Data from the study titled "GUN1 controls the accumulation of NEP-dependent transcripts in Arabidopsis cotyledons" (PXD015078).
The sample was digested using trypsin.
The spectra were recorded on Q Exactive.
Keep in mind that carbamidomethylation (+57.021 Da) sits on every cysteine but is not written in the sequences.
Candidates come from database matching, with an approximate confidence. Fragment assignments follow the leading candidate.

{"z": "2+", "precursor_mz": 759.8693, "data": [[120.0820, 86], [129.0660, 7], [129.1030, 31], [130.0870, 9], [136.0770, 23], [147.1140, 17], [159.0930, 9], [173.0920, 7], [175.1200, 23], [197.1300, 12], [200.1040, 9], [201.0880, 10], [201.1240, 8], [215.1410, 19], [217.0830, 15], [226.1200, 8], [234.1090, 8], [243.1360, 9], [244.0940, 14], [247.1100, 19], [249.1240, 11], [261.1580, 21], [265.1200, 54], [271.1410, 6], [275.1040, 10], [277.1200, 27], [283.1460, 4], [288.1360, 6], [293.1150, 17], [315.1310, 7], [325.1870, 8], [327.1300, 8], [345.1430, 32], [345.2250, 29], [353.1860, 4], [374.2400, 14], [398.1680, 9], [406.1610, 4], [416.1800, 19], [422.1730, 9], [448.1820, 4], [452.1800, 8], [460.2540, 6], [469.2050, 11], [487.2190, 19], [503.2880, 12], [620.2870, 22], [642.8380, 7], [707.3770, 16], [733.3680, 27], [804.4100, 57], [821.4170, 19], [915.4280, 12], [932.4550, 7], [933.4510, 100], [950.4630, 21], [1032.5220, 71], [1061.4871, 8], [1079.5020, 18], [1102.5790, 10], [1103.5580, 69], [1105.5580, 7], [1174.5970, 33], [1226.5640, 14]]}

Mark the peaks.
175.1200 = y1 +R, 345.2250 = y3 +AV, 460.2540 = y4 +D, 620.2870 = y5 +C, 733.3680 = y6 +I, 804.4100 = y7 +A, 933.4510 = y8 +E, 1032.5220 = y9 +V, 1103.5580 = y10 +A, 1174.5970 = y11 +A, 217.0830 = b2 +TD, 345.1430 = b3 +Q, 416.1800 = b4 +A, 487.2190 = b5 +A, 327.1300 = b3-H2O, 398.1680 = b4-H2O, 469.2050 = b5-H2O, 173.0920 = int EA-CO, 200.1040 = int QA, 201.0880 = int EA, 244.0940 = int DQ, 271.1410 = int QAA, 315.1310 = int DQA

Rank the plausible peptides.
1) TDQAAVEAICDAVR (99%)

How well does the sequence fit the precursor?
The expected m/z is 759.8645, making the error +6.3 ppm.

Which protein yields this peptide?
Tyrosine aminotransferase (TAT, Q9LVY1), residues 60 to 73; the same sequence is also encoded elsewhere (other genes: 1).

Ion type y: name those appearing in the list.
y1, y3, y4, y5, y6, y7, y8, y9, y10 and y11.